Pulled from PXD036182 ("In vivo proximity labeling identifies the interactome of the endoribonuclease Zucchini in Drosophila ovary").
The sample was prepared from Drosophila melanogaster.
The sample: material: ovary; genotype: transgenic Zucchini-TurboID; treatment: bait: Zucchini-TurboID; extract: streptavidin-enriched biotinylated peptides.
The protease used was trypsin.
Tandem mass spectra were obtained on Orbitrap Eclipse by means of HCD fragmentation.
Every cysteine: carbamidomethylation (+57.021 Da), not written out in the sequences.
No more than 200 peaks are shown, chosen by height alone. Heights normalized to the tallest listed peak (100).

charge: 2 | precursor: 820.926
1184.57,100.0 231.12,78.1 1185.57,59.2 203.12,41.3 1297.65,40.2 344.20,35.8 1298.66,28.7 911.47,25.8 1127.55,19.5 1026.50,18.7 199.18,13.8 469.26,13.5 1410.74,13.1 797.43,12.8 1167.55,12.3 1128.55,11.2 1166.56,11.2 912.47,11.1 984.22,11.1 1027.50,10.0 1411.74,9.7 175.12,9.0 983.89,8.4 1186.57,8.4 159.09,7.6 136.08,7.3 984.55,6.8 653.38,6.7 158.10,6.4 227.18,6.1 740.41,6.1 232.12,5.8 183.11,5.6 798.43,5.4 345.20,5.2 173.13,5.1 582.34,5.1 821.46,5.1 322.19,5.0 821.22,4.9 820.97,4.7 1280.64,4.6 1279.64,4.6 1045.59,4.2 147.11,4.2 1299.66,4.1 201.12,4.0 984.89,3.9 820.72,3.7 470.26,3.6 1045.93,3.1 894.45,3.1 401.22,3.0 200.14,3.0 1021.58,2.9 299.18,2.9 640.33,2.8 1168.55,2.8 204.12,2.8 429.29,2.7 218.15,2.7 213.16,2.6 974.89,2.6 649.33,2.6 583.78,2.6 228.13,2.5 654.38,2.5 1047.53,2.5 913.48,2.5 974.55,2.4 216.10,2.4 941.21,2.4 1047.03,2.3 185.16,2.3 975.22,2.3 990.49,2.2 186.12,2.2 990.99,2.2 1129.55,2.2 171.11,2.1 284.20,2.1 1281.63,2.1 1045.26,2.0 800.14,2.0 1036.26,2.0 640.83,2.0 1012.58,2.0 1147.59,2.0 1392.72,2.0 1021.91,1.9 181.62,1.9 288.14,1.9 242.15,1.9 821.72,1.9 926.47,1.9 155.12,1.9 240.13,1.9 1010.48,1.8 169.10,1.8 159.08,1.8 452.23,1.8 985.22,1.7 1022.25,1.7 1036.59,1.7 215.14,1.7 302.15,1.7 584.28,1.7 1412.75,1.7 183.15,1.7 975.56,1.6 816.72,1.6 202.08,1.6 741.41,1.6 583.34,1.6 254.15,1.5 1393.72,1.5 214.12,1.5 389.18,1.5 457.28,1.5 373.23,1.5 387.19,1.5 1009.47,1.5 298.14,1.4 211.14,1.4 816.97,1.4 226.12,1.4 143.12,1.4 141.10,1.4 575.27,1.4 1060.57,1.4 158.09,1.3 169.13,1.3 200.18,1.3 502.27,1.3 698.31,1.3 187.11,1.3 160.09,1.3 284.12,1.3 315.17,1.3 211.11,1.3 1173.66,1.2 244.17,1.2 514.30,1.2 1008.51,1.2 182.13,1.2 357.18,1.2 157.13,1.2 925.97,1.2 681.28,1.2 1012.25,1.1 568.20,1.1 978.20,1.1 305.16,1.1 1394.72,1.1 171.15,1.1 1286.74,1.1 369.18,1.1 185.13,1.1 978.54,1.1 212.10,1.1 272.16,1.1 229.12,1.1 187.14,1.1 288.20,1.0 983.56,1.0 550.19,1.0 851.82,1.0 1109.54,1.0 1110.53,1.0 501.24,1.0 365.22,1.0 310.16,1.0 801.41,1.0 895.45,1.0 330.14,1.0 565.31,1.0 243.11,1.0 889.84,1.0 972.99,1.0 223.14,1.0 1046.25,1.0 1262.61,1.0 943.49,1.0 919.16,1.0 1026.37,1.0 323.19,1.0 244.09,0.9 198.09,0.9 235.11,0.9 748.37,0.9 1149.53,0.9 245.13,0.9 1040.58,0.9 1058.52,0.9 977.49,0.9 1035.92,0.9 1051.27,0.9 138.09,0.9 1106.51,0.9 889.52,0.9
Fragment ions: 1184.57 (y11), 231.12 (b2), 1185.57 (y11 iso1), 203.12 (a2), 1297.65 (y12), 344.20 (b3), 1298.66 (y12 iso1), 911.47 (y8), 1127.55 (y10), 1026.50 (y9), 199.18 (int(II-CO)), 469.26 (y3), 1410.74 (y13), 797.43 (y7), 1167.55 (y11-NH3), 1128.55 (y10 iso1), 1166.56 (y11-H2O), 912.47 (y8 iso1), 1027.50 (y9 iso1), 1411.74 (y13 iso1), 175.12 (y1), 1186.57 (y11 iso2), 653.38 (y5), 227.18 (int(II)), 740.41 (y6), 232.12 (b2 iso1), 798.43 (y7 iso1), 345.20 (b3 iso1), 582.34 (y4), 322.19 (y2), 1280.64 (y12-NH3), 1279.64 (y12-H2O), 1299.66 (y12 iso2), 470.26 (y3 iso1), 894.45 (y8-NH3), 640.33 (y12-H2O++), 1168.55 (y11-NH3 iso1), 204.12 (a2 iso1), 429.29 (a4), 213.16 (int(VI)), 649.33 (y12++), 583.78 (y11-H2O++), 654.38 (y5 iso1), 913.48 (y8 iso2), 216.10 (int(GSA)), 185.16 (int(VI-CO)), 1129.55 (y10 iso2), 171.11 (int(IG)), 284.20 (int(IIG)), 1281.63 (y12-NH3 iso1), 640.83 (y12-H2O++ iso1), 1392.72 (y13-H2O), 1010.48 (y9-NH3 iso1), 159.08 (int(GT)), 452.23 (y3-NH3), 584.28 (y11-H2O++ iso1), 1412.75 (y13 iso2), 741.41 (y6 iso1), 583.34 (y4 iso1), 254.15 (int(IGT-H2O)), 1393.72 (y13-H2O iso1), 457.28 (b4), 387.19 (int(IGTD)), 1009.47 (y9-NH3), 143.12 (int(IG-CO)), 158.09 (y1-NH3), 200.18 (int(II-CO) iso1), 514.30 (b5), 157.13 (int(AI-CO)), 305.16 (y2-NH3), 1394.72 (y13-H2O iso2), 185.13 (int(AI)), 272.16 (int(IGT)), 1109.54 (y10-H2O), 895.45 (y8-NH3 iso1), 330.14 (int(NGSA)), 565.31 (y4-NH3), 323.19 (y2 iso1), 198.09 (int(GSA-H2O))
Putative peptide: MVIIGTDNGSAIFFR
Est. probability: 99%
Modifications: none | Matched intensity: 74% | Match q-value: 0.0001 | Precursor neutral mass: 1639.837 Da | Residues the ladder does not order: M1-V2